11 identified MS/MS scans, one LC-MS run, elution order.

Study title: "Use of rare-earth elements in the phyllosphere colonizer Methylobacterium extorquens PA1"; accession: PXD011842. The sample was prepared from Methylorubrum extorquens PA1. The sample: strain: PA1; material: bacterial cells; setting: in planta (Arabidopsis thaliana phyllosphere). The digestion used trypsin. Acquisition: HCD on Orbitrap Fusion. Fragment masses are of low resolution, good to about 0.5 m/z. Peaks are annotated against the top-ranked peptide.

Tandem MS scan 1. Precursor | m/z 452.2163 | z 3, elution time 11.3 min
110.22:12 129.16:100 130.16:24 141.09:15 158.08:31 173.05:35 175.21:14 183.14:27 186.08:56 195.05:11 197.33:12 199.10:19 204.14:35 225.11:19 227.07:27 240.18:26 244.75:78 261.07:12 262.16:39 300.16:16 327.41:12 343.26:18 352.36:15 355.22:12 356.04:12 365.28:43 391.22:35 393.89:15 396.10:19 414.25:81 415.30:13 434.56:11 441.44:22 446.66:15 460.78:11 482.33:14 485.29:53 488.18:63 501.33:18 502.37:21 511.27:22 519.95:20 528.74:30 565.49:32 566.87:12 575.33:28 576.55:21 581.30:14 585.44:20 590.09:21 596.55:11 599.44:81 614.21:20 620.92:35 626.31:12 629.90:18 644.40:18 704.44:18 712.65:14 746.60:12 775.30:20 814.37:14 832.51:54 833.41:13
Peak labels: 175.21 (y1), 262.16 (y2), 391.22 (y3), 488.18 (y4), 244.75 (y4++), 575.33 (y5), 704.44 (y6), 775.30 (y7), 832.51 (y8), 485.29 (y9++), 528.74 (y10++), 585.44 (y11++), 620.92 (y12++), 414.25 (y12+++), 186.08 (b2), 158.08 (a2), 110.22 (immonium H), 833.41 (y8 M+1)
Suggested sequence: NALSHGAESPESR
Reliability: almost certain, 99%

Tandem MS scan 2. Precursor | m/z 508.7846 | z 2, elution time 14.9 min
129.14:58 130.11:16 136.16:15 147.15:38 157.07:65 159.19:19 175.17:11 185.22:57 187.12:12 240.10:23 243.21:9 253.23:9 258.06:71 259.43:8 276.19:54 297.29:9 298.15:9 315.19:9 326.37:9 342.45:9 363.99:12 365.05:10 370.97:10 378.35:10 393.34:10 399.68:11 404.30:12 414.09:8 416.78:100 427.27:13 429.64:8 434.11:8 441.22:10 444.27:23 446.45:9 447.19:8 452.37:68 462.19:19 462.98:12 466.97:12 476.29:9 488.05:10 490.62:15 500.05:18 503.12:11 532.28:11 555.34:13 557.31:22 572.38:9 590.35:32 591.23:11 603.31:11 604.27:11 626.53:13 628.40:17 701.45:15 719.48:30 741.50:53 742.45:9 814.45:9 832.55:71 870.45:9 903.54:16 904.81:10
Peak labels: 147.15 (y1), 276.19 (y2), 462.19 (y4), 590.35 (y5), 719.48 (y6), 832.55 (y7), 416.78 (y7++), 903.54 (y8), 452.37 (y8++), 185.22 (b2), 298.15 (b3), 427.27 (b4), 555.34 (b5), 626.53 (b6), 741.50 (b7), 870.45 (b8), 129.14 (y1-H2O), 444.27 (y4-H2O), 572.38 (y5-H2O), 814.45 (y7-H2O), 157.07 (a2), 500.05 (p-H2O++), 591.23 (y5 M+1), 742.45 (b7 M+1)
Suggested sequence: LALEKADEK
Reliability: almost certain, 99%

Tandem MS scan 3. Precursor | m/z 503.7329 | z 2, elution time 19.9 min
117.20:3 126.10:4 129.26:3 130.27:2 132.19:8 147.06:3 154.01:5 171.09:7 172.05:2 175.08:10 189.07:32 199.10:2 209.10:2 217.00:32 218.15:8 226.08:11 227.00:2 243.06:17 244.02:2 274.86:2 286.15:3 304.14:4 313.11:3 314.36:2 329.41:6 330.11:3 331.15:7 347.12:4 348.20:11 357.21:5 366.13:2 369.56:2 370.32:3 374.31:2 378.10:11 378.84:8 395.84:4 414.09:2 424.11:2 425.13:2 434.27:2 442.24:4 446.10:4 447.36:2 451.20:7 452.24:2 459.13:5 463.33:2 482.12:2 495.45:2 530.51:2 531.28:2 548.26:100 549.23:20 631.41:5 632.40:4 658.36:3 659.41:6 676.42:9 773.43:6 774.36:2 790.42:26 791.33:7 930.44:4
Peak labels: 175.08 (y1), 304.14 (y2), 451.20 (y3), 548.26 (y4), 676.42 (y5), 790.42 (y6), 217.00 (b2), 331.15 (b3), 459.13 (b4), 286.15 (y2-H2O), 434.27 (y3-NH3), 531.28 (y4-NH3), 658.36 (y5-H2O), 773.43 (y6-NH3), 199.10 (b2-H2O), 313.11 (b3-H2O), 189.07 (a2), 452.24 (y3 M+1), 549.23 (y4 M+1), 774.36 (y6-NH3 M+1), 791.33 (y6 M+1)
Suggested sequence: SENQPFER
Reliability: almost certain, 99%

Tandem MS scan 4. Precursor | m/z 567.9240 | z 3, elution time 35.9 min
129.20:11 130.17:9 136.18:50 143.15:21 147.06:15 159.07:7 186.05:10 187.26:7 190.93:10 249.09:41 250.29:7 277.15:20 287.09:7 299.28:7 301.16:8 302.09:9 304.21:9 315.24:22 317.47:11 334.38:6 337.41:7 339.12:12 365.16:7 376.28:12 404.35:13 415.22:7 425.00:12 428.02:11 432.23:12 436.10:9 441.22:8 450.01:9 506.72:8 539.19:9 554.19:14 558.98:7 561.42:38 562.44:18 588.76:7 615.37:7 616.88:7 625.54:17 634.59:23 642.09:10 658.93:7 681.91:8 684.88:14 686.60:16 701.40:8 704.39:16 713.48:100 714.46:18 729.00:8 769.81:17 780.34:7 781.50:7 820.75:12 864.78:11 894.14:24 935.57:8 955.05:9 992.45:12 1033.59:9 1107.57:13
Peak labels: 432.23 (y4), 935.57 (y8), 992.45 (y9), 1107.57 (y10), 554.19 (y10++), 634.59 (y11++), 684.88 (y12++), 713.48 (y13++), 769.81 (y14++), 277.15 (b2), 415.22 (y4-NH3), 704.39 (y13-H2O++), 249.09 (a2), 136.18 (immonium Y)
Suggested sequence: YLGTC[+57.0215]DGDMEKGSLR
Reliability: almost certain, 98%

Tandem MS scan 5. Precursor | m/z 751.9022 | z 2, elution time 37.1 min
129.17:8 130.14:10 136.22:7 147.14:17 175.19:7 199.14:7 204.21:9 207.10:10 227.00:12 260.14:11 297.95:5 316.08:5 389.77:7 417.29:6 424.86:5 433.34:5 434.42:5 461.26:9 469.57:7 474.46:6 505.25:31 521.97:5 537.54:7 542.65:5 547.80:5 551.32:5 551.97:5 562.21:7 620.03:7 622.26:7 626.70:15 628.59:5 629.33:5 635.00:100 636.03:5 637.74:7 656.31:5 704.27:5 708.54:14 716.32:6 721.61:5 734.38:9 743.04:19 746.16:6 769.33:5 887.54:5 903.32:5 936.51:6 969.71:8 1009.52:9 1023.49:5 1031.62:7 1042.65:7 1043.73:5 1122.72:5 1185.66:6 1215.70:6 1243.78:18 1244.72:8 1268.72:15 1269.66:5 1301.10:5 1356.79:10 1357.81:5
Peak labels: 147.14 (y1), 260.14 (y2), 1042.65 (y10), 521.97 (y10++), 1268.72 (y12), 635.00 (y12++), 461.26 (b4), 1243.78 (b12), 1356.79 (b13), 129.17 (y1-H2O), 130.14 (y1-NH3), 207.10 (a2), 433.34 (a4), 1215.70 (a12), 743.04 (p-H2O++), 136.22 (immonium Y), 1043.73 (y10 M+1), 1244.72 (b12 M+1), 1269.66 (y12 M+1), 1357.81 (b13 M+1)
Suggested sequence: AYPELGRENAAALK
Reliability: highly likely, 90%

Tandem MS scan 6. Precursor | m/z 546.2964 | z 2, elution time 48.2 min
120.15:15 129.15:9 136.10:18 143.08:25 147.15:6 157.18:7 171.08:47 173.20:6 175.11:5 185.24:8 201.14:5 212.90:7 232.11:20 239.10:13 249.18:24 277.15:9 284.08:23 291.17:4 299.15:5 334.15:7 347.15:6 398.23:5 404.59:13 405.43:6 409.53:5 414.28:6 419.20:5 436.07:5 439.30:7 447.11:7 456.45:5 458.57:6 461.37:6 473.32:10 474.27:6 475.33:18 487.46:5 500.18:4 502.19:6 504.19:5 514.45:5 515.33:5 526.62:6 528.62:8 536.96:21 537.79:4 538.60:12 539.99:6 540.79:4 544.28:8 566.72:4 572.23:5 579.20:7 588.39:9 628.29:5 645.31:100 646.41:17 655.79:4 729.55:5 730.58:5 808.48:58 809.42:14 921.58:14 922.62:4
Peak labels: 175.11 (y1), 232.11 (y2), 347.15 (y3), 475.33 (y4), 588.39 (y5), 645.31 (y6), 808.48 (y7), 404.59 (y7++), 921.58 (y8), 171.08 (b2), 284.08 (b3), 504.19 (b5), 157.18 (y1-H2O), 628.29 (y6-NH3), 143.08 (a2), 419.20 (a4), 136.10 (immonium Y), 646.41 (y6 M+1), 809.42 (y7 M+1), 922.62 (y8 M+1)
Suggested sequence: VALYGLQDGR
Reliability: almost certain, 99%

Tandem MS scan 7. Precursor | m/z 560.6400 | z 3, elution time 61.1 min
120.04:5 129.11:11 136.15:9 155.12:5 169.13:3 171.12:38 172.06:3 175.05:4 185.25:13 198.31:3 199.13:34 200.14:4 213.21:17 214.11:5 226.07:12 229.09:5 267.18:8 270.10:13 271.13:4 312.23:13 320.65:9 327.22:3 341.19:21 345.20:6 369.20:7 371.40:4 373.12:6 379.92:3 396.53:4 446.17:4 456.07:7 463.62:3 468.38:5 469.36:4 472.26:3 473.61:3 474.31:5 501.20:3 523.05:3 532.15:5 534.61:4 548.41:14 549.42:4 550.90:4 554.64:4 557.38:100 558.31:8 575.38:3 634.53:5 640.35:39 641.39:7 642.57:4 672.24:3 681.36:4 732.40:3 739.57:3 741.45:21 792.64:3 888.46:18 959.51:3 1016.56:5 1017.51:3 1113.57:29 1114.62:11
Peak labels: 472.26 (y3), 640.35 (y5), 888.46 (y7), 959.51 (y8), 1016.56 (y9), 1113.57 (y10), 557.38 (y10++), 199.13 (b2), 468.38 (b5), 792.64 (b9), 548.41 (y10-H2O++), 171.12 (a2), 312.23 (y2 or b3), 320.65 (y5++ or y8+++), 741.45 (y6 or y14++), 120.04 (immonium F), 641.39 (y5 M+1), 1017.51 (y9 M+1), 1114.62 (y10 M+1)
Suggested sequence: VVLVGVPGAFTPAC[+57.0215]HR
Reliability: almost certain, 98%

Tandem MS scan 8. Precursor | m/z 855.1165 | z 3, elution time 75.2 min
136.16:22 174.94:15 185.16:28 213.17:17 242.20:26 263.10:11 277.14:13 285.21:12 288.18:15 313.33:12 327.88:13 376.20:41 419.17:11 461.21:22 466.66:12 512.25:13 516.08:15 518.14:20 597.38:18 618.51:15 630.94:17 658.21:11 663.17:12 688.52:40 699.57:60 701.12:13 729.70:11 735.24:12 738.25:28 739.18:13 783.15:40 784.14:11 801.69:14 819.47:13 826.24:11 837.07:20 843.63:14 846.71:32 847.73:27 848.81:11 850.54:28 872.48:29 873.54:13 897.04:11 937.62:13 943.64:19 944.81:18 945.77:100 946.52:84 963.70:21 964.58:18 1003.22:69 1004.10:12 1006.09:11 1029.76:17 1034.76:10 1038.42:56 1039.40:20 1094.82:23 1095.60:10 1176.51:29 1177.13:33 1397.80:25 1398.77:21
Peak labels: 174.94 (y1), 688.52 (y5), 783.15 (y13++), 897.04 (y15++), 945.77 (y16++), 630.94 (y16+++), 1038.42 (y18++), 1094.82 (y19++), 1176.51 (y20++), 213.17 (b2), 376.20 (b3), 1003.22 (b18++), 185.16 (a2), 136.16 (immonium Y)
Suggested sequence: IVYLANPNNPTGTYLPFEEVRR
Reliability: highly likely, 90%

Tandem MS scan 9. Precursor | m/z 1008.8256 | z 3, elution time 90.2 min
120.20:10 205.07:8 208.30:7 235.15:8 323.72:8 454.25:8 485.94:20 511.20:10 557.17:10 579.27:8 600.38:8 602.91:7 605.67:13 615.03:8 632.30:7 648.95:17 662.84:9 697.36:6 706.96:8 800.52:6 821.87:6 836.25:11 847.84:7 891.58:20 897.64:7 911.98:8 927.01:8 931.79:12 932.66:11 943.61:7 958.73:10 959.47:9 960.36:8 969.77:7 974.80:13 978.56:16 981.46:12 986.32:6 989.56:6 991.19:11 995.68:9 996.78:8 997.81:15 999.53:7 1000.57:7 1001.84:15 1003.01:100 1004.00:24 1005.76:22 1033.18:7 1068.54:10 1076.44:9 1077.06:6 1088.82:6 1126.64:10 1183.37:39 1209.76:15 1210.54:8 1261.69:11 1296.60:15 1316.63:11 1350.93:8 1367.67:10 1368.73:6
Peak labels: 981.46 (y8), 1209.76 (y10), 1296.60 (y11), 648.95 (y11++), 1367.67 (y12), 891.58 (y16++), 927.01 (y17++), 1077.06 (y20++), 1126.64 (y21++), 1183.37 (y22++), 911.98 (y26+++), 235.15 (b2), 986.32 (b10), 697.36 (b15-H2O++), 632.30 (a7), 1003.01 (p-H2O+++), 120.20 (immonium F), 1368.73 (y12 M+1)
Suggested sequence: AYGPDGVLVNSVAPAFVASPMTDAMMEKR
Reliability: highly likely, 90%

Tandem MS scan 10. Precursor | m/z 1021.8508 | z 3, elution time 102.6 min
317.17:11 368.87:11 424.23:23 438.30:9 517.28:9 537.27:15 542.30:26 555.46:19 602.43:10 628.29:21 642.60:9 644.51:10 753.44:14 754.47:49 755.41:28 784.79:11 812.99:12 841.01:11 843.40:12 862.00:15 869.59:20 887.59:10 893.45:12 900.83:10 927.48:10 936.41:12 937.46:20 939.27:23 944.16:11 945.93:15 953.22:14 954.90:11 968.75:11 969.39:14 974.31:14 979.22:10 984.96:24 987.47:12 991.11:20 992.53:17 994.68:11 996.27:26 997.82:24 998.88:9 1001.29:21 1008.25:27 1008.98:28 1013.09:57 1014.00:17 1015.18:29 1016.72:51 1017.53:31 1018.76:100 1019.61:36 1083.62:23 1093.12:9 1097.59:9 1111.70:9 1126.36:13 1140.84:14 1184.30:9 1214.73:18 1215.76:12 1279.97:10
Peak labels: 317.17 (y3), 542.30 (y6), 754.47 (y8), 869.59 (y9), 968.75 (y10), 1083.62 (y11), 1214.73 (y12), 555.46 (b6), 1279.97 (b14), 991.11 (b21++), 755.41 (y8 M+1), 1215.76 (y12 M+1)
Suggested sequence: LGLSLAPASEIGLGDEGVAVMDVDPDGPAAAR
Reliability: highly likely, 90%

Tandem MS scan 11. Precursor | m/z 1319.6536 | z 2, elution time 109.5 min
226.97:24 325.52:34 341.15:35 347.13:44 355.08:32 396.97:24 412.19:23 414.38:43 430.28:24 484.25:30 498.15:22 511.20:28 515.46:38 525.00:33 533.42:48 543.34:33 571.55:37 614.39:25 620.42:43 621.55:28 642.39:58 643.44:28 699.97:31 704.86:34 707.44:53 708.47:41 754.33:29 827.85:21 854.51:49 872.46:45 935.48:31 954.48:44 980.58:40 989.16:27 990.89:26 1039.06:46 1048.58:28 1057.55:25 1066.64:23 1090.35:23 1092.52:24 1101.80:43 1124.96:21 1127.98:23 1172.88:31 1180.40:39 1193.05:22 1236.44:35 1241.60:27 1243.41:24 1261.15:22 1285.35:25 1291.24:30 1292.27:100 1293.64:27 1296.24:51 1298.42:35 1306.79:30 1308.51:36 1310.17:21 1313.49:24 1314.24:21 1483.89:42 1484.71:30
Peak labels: 533.42 (y5), 620.42 (y6), 707.44 (y7), 980.58 (y9), 1241.60 (y11), 1483.89 (y13), 1048.58 (y19++), 430.28 (b5), 543.34 (b6), 642.39 (b7), 872.46 (b9), 341.15 (b4-H2O), 412.19 (b5-H2O), 854.51 (b9-H2O), 1066.64 (b11-H2O), 614.39 (a7), 643.44 (b7 M+1), 1484.71 (y13 M+1)
Suggested sequence: AESAALVETVLAEIC[+57.0215]TC[+57.0215]LSSGETVK
Reliability: highly likely, 90%